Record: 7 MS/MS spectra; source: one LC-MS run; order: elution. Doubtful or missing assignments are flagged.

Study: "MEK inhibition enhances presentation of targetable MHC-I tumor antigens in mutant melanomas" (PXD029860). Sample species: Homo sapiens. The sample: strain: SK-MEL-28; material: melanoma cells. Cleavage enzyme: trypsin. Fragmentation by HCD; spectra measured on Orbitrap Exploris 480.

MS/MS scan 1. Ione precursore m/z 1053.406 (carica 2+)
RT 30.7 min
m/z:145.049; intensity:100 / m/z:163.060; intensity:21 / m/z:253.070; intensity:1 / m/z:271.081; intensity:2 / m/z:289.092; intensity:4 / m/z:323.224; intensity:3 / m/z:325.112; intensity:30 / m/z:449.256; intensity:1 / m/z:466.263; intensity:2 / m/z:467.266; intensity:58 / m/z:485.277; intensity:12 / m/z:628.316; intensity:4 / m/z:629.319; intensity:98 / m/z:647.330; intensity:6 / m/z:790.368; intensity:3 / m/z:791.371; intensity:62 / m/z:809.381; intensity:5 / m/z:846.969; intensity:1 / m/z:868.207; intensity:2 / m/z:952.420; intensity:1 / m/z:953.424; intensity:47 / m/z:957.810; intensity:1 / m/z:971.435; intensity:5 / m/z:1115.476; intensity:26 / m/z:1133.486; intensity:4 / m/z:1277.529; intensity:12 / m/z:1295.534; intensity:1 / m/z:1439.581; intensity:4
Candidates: not identified

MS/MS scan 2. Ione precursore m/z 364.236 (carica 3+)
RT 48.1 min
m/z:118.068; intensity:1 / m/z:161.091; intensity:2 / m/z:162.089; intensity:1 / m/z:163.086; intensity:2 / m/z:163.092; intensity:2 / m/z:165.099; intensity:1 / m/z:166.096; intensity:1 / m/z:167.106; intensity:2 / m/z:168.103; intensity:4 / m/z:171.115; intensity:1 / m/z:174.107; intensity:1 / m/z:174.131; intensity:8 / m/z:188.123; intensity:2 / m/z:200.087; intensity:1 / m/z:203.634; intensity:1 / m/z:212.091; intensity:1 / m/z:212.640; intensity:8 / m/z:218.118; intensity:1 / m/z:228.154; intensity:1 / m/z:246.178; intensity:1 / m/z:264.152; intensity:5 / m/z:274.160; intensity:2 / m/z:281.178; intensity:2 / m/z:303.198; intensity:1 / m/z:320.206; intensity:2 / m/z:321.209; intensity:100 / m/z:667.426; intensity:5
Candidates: unknown

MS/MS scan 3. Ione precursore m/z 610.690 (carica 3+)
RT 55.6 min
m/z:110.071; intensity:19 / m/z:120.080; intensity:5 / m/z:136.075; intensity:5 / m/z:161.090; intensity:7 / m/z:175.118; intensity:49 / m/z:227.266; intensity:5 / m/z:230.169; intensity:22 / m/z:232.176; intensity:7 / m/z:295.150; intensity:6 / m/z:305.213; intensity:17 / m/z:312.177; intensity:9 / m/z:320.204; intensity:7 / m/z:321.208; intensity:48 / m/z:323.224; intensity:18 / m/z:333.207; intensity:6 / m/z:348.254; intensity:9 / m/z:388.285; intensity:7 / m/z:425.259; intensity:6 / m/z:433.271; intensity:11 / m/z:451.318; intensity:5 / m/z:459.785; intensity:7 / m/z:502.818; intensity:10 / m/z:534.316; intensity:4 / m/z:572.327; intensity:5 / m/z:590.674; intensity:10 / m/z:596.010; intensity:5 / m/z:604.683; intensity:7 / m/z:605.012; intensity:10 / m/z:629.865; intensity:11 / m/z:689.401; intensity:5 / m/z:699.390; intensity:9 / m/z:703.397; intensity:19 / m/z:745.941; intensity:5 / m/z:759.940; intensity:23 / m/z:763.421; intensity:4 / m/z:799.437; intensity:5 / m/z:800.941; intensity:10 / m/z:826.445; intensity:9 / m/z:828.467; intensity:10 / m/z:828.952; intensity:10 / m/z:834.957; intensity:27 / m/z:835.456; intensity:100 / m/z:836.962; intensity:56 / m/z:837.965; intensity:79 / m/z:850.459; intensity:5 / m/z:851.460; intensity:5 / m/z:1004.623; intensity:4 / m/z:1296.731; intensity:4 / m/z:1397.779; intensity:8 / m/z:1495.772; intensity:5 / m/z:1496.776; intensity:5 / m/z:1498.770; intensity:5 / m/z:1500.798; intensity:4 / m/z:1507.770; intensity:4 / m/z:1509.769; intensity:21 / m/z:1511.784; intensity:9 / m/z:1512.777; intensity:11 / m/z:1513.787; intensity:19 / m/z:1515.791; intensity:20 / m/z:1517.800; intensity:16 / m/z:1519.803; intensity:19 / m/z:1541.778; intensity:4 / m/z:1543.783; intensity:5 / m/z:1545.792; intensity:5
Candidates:
1. (tmtpro)-QTYEK(tmtpro)FLHR 99%
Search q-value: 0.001
Assigned peaks:
110.071: Imm-H
120.080: Imm-F
136.075: Imm-Y
175.118: y1
295.150: y2-NH3
305.213: tag ion
312.177: y2
425.259: y3
433.271: b1
502.818: y5^2
534.316: b2
572.327: y4
604.683: prec-H2O^3
605.012: prec-NH3^3
629.865: b5^2
699.390: y8^2
703.397: b6^2
759.940: b7^2
828.467: b8^2
1004.623: y5
1296.731: y7
1397.779: y8

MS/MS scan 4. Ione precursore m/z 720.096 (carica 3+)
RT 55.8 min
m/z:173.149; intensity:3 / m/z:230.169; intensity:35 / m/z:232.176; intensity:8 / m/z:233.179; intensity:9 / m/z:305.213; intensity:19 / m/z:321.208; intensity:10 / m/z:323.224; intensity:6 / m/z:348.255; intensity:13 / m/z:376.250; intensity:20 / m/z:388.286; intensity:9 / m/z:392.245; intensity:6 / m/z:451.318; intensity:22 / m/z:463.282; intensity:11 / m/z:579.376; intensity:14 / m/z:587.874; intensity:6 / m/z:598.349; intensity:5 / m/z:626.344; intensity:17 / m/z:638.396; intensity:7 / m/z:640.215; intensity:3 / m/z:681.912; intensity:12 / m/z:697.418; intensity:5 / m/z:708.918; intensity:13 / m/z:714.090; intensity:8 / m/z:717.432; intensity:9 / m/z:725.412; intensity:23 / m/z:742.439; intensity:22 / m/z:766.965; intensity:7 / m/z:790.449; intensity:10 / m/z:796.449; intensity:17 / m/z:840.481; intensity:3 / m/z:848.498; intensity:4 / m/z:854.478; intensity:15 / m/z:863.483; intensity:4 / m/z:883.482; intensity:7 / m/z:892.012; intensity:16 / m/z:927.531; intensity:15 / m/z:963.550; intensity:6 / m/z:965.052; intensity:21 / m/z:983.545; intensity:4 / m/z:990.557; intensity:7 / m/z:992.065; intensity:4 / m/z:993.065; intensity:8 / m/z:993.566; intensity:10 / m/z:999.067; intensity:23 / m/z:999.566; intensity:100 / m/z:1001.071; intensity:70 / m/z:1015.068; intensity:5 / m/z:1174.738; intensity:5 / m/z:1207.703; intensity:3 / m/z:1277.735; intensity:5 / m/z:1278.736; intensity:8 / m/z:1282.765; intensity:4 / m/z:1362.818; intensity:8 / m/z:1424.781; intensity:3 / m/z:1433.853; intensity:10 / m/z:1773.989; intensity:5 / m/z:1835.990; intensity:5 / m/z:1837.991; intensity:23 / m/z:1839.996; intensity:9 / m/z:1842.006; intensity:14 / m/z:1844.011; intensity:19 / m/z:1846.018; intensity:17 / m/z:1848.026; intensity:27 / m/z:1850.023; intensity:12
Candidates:
1. (tmtpro)-ASYVASTK(tmtpro)YQK(tmtpro) 99%
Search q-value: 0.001
Assigned peaks:
305.213: tag ion
348.255: a1
376.250: b1
451.318: y1
463.282: b2
579.376: y2
587.874: y4^2
598.349: a3
626.344: b3
638.396: y5^2
681.912: y6^2
697.418: a4
708.918: b8^2
714.090: prec-H2O^3
717.432: y7^2
725.412: b4
742.439: y3
766.965: y8^2
790.449: b9^2
796.449: b5
848.498: y9^2
854.478: b10^2
883.482: b6
892.012: y10^2
1174.738: y4
1362.818: y6
1433.853: y7

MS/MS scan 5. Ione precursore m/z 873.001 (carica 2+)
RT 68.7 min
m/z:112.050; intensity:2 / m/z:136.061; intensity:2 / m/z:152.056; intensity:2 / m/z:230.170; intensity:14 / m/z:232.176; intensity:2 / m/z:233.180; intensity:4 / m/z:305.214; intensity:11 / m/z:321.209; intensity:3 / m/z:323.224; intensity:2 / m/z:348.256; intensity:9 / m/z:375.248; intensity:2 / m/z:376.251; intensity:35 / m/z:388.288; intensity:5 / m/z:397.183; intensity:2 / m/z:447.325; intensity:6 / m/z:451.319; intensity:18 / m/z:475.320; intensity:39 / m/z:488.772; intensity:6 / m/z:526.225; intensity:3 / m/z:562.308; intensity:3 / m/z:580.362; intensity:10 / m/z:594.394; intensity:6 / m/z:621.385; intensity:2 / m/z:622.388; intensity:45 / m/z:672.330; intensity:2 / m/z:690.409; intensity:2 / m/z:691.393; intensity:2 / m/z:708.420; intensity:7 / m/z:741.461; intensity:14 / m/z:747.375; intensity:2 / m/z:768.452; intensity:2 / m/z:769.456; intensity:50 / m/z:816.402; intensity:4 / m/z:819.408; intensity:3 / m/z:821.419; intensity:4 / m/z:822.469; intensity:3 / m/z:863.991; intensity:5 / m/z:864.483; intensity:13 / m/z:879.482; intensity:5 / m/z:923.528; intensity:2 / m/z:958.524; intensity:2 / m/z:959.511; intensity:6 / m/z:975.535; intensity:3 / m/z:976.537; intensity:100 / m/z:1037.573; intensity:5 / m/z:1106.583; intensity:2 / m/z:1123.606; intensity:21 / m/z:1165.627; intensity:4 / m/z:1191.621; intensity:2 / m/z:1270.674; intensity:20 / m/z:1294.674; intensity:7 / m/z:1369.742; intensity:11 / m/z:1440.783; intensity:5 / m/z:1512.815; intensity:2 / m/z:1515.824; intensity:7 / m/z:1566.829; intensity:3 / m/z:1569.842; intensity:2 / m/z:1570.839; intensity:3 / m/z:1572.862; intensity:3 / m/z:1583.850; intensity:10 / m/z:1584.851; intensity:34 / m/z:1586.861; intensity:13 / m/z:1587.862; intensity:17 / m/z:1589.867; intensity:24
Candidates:
1. (tmtpro)-AVFFPGNQEK(tmtpro) 99%
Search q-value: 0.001
Assigned peaks:
305.214: tag ion
348.256: a1
376.251: b1
397.183: internal PGNQ
447.325: a2
451.319: y1
475.320: b2
488.772: y6^2
526.225: internal PGNQE
562.308: y7^2
580.362: y2
594.394: a3
622.388: b3
690.409: y3-H2O
691.393: y3-NH3
708.420: y3
741.461: a4
769.456: b4
822.469: y4
863.991: prec-H2O^2
864.483: prec-NH3^2
879.482: y5
923.528: b6
958.524: y6-H2O
959.511: y6-NH3
976.537: y6
1037.573: b7
1106.583: y7-NH3
1123.606: y7
1165.627: b8
1270.674: y8
1294.674: b9
1369.742: y9

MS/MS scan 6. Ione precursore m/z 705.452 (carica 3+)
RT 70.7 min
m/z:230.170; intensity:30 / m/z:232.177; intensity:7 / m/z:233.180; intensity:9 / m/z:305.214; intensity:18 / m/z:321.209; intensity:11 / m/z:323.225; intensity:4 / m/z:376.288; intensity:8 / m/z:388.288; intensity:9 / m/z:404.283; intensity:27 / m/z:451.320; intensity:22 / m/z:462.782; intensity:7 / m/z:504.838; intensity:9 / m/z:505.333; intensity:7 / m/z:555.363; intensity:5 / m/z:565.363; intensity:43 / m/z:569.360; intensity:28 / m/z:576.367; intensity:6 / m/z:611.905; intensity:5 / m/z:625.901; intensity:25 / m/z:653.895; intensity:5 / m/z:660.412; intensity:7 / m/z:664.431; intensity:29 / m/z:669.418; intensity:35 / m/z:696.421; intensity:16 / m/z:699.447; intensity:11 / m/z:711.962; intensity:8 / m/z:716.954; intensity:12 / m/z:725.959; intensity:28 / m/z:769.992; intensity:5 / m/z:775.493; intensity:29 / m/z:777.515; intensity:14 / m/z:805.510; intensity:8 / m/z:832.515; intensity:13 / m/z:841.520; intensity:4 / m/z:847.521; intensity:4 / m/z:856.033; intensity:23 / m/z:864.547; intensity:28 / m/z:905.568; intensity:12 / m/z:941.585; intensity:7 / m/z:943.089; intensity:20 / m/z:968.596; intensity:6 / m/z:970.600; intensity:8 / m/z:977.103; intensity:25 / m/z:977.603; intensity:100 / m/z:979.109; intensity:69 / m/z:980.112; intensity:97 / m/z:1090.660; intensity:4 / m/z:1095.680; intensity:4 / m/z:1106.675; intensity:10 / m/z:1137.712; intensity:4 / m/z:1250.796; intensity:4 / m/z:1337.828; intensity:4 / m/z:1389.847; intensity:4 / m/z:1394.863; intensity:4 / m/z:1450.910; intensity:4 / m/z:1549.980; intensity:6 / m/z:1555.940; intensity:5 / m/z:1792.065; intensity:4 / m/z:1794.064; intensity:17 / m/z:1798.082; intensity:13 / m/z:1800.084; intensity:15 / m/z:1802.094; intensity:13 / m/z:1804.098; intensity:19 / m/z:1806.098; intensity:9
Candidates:
1. (tmtpro)-VTAK(tmtpro)ELSLVNK(tmtpro) 99%
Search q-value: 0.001
Assigned peaks:
305.214: tag ion
376.288: a1
404.283: b1
451.320: y1
504.838: b4^2
505.333: b2
565.363: y2
569.360: b5^2
576.367: b3
625.901: b6^2
660.412: b7-H2O^2
664.431: y3
669.418: b7^2
699.447: prec-H2O^3
716.954: b8-H2O^2
725.959: b8^2
769.992: y8^2
775.493: b9^2
777.515: y4
805.510: y9^2
832.515: b10^2
847.521: y5-NH3
856.033: y10^2
864.547: y5
1106.675: y7
1137.712: b5
1250.796: b6
1337.828: b7
1450.910: b8
1549.980: b9

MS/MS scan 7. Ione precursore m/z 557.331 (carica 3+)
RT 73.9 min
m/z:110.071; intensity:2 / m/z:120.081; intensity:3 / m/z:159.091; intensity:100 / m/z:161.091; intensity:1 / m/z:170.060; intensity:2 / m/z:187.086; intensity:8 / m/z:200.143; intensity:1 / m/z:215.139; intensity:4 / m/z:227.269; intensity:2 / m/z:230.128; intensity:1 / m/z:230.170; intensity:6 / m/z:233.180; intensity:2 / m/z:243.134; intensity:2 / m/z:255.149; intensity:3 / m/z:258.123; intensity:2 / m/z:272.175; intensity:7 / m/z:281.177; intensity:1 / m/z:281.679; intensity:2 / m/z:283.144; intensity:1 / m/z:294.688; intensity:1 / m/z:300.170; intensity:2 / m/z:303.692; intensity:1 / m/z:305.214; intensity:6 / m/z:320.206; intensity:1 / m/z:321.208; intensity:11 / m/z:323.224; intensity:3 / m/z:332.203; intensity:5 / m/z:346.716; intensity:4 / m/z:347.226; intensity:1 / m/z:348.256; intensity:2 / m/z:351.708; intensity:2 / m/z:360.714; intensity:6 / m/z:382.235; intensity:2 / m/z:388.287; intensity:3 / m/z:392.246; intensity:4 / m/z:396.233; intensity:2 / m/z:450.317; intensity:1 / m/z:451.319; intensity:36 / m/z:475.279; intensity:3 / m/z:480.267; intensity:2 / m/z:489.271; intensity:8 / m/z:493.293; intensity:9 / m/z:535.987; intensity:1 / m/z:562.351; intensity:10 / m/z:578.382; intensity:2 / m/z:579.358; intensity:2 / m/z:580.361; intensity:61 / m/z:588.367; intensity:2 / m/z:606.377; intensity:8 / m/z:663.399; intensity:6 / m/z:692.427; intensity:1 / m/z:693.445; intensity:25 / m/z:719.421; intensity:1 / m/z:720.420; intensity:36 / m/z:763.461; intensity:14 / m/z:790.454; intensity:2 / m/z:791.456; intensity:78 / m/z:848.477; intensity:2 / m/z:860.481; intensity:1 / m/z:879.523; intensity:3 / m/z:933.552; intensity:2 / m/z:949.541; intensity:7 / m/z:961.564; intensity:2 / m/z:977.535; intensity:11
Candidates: no confident match